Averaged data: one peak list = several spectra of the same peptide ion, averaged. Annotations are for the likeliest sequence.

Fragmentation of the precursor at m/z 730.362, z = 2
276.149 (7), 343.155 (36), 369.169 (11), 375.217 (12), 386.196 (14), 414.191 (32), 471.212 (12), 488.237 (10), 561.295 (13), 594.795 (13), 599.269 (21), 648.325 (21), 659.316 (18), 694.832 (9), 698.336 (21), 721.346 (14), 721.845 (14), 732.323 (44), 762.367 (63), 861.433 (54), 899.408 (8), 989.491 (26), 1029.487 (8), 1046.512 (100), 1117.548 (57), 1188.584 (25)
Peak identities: 276.149 is y(2), 375.217 is y(3), 561.295 is y(4), 648.325 is y(5), 762.367 is y(6), 861.433 is y(7), 989.491 is y(8), 1046.512 is y(9), 1117.548 is y(10), 1188.584 is y(11), 594.795 is y(11) 2+, 659.316 is y(12) 2+, 694.832 is y(13) 2+, 343.155 is b(4), 414.191 is b(5), 471.212 is b(6), 599.269 is b(7), 698.336 is b(8), 899.408 is b(10), 1029.487 is y(9)-NH3, 386.196 is a(5), 721.346 is p-H2O 2+, 721.845 is p-NH3 2+
Match: AAEAAGQVNSWVEK [high, 99%]
Chemical formula: C63H98N18O22
Theoretical neutral mass: 1458.7103 Da

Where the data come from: Organism of origin: Zea mays. Fragment ions were generated by CID.